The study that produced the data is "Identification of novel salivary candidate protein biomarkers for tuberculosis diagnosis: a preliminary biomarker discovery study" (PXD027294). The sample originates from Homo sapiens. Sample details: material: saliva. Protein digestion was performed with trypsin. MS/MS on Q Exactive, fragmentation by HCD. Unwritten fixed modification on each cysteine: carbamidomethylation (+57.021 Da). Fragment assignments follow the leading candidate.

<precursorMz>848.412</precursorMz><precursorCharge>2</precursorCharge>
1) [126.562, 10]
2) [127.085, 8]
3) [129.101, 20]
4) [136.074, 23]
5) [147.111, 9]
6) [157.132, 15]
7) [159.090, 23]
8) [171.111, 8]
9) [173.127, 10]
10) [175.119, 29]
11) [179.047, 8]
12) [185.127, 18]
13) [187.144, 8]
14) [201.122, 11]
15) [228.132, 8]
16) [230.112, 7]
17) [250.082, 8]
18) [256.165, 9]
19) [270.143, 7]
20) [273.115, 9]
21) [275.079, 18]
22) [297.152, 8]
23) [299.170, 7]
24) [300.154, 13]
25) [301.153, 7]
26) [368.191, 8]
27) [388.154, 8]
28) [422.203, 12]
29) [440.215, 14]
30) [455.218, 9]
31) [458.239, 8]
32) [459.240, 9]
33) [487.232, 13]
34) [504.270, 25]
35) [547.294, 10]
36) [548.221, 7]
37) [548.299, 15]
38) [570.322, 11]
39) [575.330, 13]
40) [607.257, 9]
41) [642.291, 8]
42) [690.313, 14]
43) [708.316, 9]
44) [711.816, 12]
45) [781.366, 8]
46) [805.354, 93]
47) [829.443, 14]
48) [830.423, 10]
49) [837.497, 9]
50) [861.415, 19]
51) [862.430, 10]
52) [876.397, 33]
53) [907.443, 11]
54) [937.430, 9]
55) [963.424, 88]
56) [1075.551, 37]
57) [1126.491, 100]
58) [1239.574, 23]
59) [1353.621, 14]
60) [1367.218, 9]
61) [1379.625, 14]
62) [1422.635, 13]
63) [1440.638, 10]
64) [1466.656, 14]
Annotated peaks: {"136.074": "Imm-Y", "157.132": "a2", "175.119": "y1", "185.127": "b2", "228.132": "int NL", "256.165": "b3", "270.143": "int APT", "440.215": "b5-NH3", "570.322": "b6", "607.257": "y5", "708.316": "y6", "711.816": "y13-H2O(2+)", "805.354": "y7", "876.397": "y8", "963.424": "y9", "1126.491": "y10", "1239.574": "y11", "1353.621": "y12", "1422.635": "y13-H2O", "1440.638": "y13"}
Peptide matches:
#1 ALASNLYSAPTSCQGR	firm
Mods: only the fixed ones
Monoisotopic mass: 1694.8046 Da
Backbone bonds with an ion: 11 of 15
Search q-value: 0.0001
Organism: Homo sapiens
Cleavage: one end was not made by the enzyme
Residues whose order the peaks leave open: A1-L2, S12-G15